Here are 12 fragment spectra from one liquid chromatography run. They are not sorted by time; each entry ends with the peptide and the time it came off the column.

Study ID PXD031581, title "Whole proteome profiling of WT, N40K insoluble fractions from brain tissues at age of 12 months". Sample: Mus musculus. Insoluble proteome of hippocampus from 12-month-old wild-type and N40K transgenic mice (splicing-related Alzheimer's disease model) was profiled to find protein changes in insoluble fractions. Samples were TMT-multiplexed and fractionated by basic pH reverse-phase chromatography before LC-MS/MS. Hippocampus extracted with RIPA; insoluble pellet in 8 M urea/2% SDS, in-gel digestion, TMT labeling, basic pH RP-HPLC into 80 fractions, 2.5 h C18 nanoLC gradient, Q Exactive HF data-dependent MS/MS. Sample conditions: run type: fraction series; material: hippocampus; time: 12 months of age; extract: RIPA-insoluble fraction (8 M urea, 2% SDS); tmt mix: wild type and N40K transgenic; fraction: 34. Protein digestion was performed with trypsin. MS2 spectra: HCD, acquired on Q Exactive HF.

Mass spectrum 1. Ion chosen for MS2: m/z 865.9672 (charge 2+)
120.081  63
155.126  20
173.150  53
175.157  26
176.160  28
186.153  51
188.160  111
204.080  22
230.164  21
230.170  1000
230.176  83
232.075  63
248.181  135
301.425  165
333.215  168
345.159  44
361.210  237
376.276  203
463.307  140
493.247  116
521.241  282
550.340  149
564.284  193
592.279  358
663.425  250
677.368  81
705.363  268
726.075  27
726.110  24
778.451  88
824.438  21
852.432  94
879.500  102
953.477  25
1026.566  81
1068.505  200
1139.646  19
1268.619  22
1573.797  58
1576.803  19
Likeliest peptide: [TMT6plex]-MC[Carbamidomethyl]ALFTDLSSK[TMT6plex] [very high, 99%]
Peaks accounted for: 120.081 imm F, 204.080 int(C[Carbamidomethyl]A-CO), 230.170 whole tag, 232.075 int(C[Carbamidomethyl]A), 333.215 a1+, 345.159 int(C[Carbamidomethyl]AL), 361.210 b1+, 376.276 y1+, 463.307 y2+, 493.247 a2+, 521.241 b2+, 550.340 y3+, 564.284 a3+, 592.279 b3+, 663.425 y4+, 677.368 a4+, 705.363 b4+, 778.451 y5+, 824.438 a5+, 852.432 b5+, 879.500 y6+, 953.477 b6+, 1026.566 y7+, 1068.505 b7+, 1139.646 y8+, 1268.619 b9+
RT (min): 90.8

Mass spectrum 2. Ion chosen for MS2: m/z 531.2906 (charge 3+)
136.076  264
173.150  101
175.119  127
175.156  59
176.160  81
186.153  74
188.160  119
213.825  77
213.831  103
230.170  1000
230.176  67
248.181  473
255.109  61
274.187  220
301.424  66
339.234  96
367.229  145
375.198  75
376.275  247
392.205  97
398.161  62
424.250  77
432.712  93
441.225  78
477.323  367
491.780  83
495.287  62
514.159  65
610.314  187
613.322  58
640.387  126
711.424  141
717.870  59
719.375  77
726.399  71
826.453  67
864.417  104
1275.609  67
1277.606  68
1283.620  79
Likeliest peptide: [TMT6plex]-HGADRDAYTK[TMT6plex] [very high, 99%]
Peaks accounted for: 136.076 imm Y, 230.170 whole tag, 339.234 a1+, 367.229 b1+, 375.198 b5-NH3++, 376.275 y1+, 424.250 b2+, 432.712 b6-NH3++, 441.225 b6++, 477.323 y2+, 491.780 y6++, 495.287 b3+, 610.314 b4+, 613.322 y9++, 640.387 y3+, 711.424 y4+, 826.453 y5+, 864.417 b6-NH3+
RT (min): 17.9

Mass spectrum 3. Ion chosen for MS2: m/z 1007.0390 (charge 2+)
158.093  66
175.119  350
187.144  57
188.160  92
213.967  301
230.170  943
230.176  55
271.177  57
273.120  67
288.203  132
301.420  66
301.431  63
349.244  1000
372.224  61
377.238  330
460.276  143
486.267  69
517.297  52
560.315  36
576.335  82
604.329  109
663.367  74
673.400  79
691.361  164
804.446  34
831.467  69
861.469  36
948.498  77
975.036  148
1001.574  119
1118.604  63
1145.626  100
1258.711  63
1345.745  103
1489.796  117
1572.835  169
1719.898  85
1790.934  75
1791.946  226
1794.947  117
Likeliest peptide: [TMT6plex]-FM[Oxidation]GSSLGSGLGTLGNTIR [very high, 99%]
Peaks accounted for: 158.093 y1-NH3+, 175.119 y1+, 230.170 whole tag, 271.177 y2-NH3+, 273.120 int(GNT), 288.203 y2+, 349.244 a1+, 372.224 y3-NH3+, 377.238 b1+, 460.276 b2-CH4SO+, 486.267 y4-NH3+, 517.297 b3-CH4SO+, 560.315 y5+, 604.329 b4-CH4SO+, 673.400 y6+, 691.361 b5-CH4SO+, 804.446 b6-CH4SO+, 831.467 y8+, 861.469 b7-CH4SO+, 948.498 b8-CH4SO+, 975.036 prec-CH4SO++, 1001.574 y10+, 1118.604 b10-CH4SO+, 1145.626 y12+, 1258.711 y13+, 1345.745 y14+, 1489.796 y16+, 1572.835 y17-CH4SO+
RT (min): 81.7

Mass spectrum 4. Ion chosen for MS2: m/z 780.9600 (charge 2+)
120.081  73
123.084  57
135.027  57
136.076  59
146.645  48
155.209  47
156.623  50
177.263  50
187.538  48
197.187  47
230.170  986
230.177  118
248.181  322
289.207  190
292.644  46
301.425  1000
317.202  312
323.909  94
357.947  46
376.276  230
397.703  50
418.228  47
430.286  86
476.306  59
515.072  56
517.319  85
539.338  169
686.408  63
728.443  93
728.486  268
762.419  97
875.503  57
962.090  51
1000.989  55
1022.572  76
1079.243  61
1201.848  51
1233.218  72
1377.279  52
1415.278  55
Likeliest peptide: [TMT6plex]-SLSASSLFYK[TMT6plex] [very high, 99%]
Peaks accounted for: 120.081 imm F, 136.076 imm Y, 230.170 whole tag, 289.207 a1+, 317.202 b1+, 376.276 y1+, 430.286 b2+, 517.319 b3+, 539.338 y2+, 686.408 y3+, 762.419 b6+, 875.503 b7+, 1022.572 b8+
RT (min): 75.5

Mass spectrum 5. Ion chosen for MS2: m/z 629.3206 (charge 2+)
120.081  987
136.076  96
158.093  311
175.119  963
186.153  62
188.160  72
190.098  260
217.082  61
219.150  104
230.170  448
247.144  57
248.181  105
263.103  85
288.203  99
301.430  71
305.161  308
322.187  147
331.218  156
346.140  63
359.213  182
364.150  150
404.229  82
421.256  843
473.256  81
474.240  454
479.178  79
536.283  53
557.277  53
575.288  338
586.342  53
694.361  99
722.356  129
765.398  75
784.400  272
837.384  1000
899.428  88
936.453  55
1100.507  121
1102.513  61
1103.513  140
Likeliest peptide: [TMT6plex]-EDTFDVFR [very high, 99%]
Peaks accounted for: 120.081 imm F, 158.093 y1-NH3+, 175.119 y1+, 217.082 int(DT), 219.150 int(VF-CO), 230.170 whole tag, 247.144 int(VF), 263.103 int(FD), 305.161 y2-NH3+, 322.187 y2+, 331.218 a1+, 346.140 int(DTF-H2O), 359.213 b1+, 364.150 int(DTF), 404.229 y3-NH3+, 421.256 y3+, 474.240 b2+, 479.178 int(DTFD), 536.283 y4+, 557.277 b3-H2O+, 575.288 b3+, 694.361 a4+, 722.356 b4+, 784.400 y6+, 837.384 b5+, 899.428 y7+, 936.453 b6+
RT (min): 55.9

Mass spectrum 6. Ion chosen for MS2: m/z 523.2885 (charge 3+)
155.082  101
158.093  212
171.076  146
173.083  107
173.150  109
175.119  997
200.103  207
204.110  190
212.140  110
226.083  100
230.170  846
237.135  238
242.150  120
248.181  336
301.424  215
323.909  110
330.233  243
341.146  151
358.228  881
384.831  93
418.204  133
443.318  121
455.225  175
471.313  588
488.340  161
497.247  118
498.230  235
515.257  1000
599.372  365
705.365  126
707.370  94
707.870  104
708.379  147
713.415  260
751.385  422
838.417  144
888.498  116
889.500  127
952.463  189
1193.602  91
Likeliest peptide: [TMT6plex]-QLQNSPRPGGER [very high, 99%]
Peaks accounted for: 155.082 int(PG), 158.093 y1-NH3+, 175.119 y1+, 230.170 whole tag, 242.150 int(LQ), 330.233 a1+, 341.146 int(PGGE), 358.228 b1+, 418.204 y4+, 443.318 a2+, 471.313 b2+, 497.247 y5-H2O+, 498.230 y5-NH3+, 515.257 y5+, 599.372 b3+, 713.415 b4+, 751.385 y7-NH3+, 838.417 y8-NH3+, 952.463 y9-NH3+, 1193.602 y11-NH3+
RT (min): 18.5

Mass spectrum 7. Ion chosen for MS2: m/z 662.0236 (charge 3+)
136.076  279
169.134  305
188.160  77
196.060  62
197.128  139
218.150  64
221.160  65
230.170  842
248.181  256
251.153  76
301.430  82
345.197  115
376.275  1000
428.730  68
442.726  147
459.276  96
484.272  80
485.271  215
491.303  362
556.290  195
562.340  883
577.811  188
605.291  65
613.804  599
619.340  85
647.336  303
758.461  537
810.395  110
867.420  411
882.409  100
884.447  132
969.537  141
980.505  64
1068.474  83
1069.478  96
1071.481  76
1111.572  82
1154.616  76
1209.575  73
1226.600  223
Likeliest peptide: [TMT6plex]-DRYYGINDPVADK[TMT6plex] [very high, 99%]
Peaks accounted for: 136.076 imm Y, 169.134 int(PV-CO), 197.128 int(PV), 230.170 whole tag, 251.153 b2++, 345.197 b1+, 376.275 y1+, 428.730 y6-NH3++, 442.726 b5++, 484.272 b2-NH3+, 491.303 y2+, 556.290 b7++, 562.340 y3+, 605.291 b8-NH3++, 613.804 b8++, 647.336 b3-NH3+, 758.461 y5+, 810.395 b4-NH3+, 867.420 b5-NH3+, 884.447 b5+, 980.505 b6-NH3+, 1111.572 b7+, 1209.575 b8-NH3+, 1226.600 b8+
RT (min): 43.7

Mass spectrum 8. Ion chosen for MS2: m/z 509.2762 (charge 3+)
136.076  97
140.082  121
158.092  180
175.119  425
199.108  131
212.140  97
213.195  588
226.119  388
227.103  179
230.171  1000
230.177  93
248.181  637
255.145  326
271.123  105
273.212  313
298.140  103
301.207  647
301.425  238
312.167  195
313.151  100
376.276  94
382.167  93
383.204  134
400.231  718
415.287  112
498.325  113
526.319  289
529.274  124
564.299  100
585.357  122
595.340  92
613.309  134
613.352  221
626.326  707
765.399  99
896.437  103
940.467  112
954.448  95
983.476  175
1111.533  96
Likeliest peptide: [TMT6plex]-APQSMRPEAGPR [very high, 99%]
Peaks accounted for: 158.092 y1-NH3+, 175.119 y1+, 199.108 int(PE-CO), 226.119 int(PQ), 227.103 int(PE), 230.171 whole tag, 255.145 y2-NH3+, 273.212 a1+, 298.140 int(PEA), 301.207 b1+, 312.167 y3-NH3+, 313.151 int(PQS), 383.204 y4-NH3+, 400.231 y4+, 498.325 a3+, 526.319 b3+, 529.274 y5+, 585.357 a4+, 595.340 b4-H2O+, 613.309 y11++, 613.352 b4+, 626.326 y6+, 765.399 y7-NH3+, 896.437 y8-NH3+, 983.476 y9-NH3+, 1111.533 y10-NH3+
RT (min): 22.1

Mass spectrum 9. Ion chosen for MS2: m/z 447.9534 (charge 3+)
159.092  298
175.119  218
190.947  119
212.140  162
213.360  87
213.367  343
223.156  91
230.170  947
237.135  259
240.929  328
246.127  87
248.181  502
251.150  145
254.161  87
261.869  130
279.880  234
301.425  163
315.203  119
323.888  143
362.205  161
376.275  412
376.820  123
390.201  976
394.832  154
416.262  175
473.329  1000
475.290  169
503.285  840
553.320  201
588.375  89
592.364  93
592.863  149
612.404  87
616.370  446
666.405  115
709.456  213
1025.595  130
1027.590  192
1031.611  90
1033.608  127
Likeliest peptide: [TMT6plex]-C[Carbamidomethyl]LLPRPK[TMT6plex] [very high, 99%]
Peaks accounted for: 230.170 whole tag, 254.161 int(PR), 362.205 a1+, 376.275 y1+, 390.201 b1+, 473.329 y2+, 475.290 a2+, 503.285 b2+, 588.375 a3+, 612.404 y3-NH3+, 616.370 b3+, 709.456 y4-NH3+
RT (min): 38.3

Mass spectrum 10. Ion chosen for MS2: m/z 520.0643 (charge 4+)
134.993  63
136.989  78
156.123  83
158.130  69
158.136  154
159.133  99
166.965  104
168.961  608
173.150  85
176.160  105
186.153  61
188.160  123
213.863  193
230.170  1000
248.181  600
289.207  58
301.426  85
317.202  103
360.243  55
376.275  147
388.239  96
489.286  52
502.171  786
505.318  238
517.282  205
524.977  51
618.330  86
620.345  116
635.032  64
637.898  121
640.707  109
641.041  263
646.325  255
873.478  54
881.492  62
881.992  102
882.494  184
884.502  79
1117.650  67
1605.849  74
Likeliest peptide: [TMT6plex]-SAEEPK[TMT6plex]K[TMT6plex]DEK[TMT6plex] [very high, 99%]
Peaks accounted for: 230.170 whole tag, 289.207 a1+, 317.202 b1+, 360.243 a2+, 376.275 y1+, 388.239 b2+, 489.286 a3+, 505.318 y2+, 517.282 b3+, 524.977 b8+++, 618.330 a4+, 620.345 y3+, 646.325 b4+
RT (min): 23.4

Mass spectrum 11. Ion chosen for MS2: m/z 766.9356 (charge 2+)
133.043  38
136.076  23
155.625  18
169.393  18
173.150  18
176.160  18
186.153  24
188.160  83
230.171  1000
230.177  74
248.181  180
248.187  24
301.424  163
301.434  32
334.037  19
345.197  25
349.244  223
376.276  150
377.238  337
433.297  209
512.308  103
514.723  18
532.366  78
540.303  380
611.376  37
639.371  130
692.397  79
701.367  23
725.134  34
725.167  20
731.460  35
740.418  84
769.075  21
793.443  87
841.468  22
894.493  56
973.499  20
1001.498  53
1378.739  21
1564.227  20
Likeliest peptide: [TMT6plex]-FYVTTC[Carbamidomethyl]VGK[TMT6plex] [very high, 99%]
Peaks accounted for: 133.043 imm C(cam), 136.076 imm Y, 230.171 whole tag, 349.244 a1+, 376.276 y1+, 377.238 b1+, 433.297 y2+, 512.308 a2+, 532.366 y3+, 540.303 b2+, 611.376 a3+, 639.371 b3+, 692.397 y4+, 740.418 b4+, 793.443 y5+, 841.468 b5+, 894.493 y6+, 973.499 a6+, 1001.498 b6+
RT (min): 57.4

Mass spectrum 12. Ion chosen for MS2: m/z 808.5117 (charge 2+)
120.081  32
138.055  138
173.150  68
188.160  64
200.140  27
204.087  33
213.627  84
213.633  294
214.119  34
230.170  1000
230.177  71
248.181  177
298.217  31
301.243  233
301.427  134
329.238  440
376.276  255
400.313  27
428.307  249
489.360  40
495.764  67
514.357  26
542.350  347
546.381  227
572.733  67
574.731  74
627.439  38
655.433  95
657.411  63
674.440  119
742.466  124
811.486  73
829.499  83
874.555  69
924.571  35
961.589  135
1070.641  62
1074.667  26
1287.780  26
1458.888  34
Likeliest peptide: [TMT6plex]-VVNISSLQGLK[TMT6plex] [very high, 99%]
Peaks accounted for: 214.119 int(VN), 230.170 whole tag, 301.243 a1+, 329.238 b1+, 376.276 y1+, 400.313 a2+, 428.307 b2+, 489.360 y2+, 514.357 a3+, 542.350 b3+, 546.381 y3+, 627.439 a4+, 655.433 b4+, 657.411 y4-NH3+, 674.440 y4+, 742.466 b5+, 811.486 b6-H2O+, 829.499 b6+, 874.555 y6+, 924.571 b7-H2O+, 961.589 y7+, 1070.641 b8+, 1074.667 y8+, 1287.780 y10+
RT (min): 83.9